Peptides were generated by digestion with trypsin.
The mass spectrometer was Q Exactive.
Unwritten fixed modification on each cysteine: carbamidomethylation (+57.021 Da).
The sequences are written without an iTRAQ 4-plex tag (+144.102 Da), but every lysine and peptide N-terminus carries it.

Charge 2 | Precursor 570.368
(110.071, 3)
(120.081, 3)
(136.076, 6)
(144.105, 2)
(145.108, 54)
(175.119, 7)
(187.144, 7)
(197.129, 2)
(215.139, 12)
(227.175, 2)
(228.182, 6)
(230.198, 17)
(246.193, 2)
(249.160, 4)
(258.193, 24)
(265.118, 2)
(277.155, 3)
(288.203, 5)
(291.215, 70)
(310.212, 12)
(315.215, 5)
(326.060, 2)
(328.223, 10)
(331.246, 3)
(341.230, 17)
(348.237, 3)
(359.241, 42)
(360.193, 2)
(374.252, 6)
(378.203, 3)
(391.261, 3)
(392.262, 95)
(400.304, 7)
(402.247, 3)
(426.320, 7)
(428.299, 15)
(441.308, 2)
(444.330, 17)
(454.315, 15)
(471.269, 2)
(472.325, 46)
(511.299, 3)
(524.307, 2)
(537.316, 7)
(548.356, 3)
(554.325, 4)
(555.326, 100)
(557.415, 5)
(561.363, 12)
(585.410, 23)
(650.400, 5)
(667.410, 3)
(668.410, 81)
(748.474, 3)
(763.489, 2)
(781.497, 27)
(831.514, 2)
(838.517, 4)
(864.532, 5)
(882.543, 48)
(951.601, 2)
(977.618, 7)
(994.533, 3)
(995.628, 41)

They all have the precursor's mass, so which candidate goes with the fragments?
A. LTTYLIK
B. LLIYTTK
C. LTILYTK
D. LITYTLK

C
The b and y ions that match come to 5 for A, 5 for B, 11 for C and 5 for D.

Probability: 99%
Interpreted peaks: {"immonium Y": 136.08, "tag ion": 145.11, "internal-TI-CO": 187.14, "internal-TI-H2O": 197.13, "internal-TI": 215.14, "internal-IL": 227.18, "a1": 230.20, "internal-LY-CO": 249.16, "b1": 258.19, "internal-YT": 265.12, "internal-LY": 277.16, "y1": 291.22, "internal-TIL-H2O": 310.21, "internal-TIL": 328.22, "a2": 331.25, "b2-H2O": 341.23, "b2": 359.24, "internal-LYT-H2O": 360.19, "y2-H2O": 374.25, "internal-LYT": 378.20, "y2": 392.26, "a3": 444.33, "b3-H2O": 454.32, "b3": 472.33, "y3-H2O": 537.32, "y3": 555.33, "a4": 557.42, "p-H2O++": 561.36, "b4": 585.41, "y4-H2O": 650.40, "y4": 668.41, "b5": 748.47, "y5-H2O": 763.49, "y5": 781.50, "b6-H2O": 831.51, "y6-H2O": 864.53, "y6": 882.54}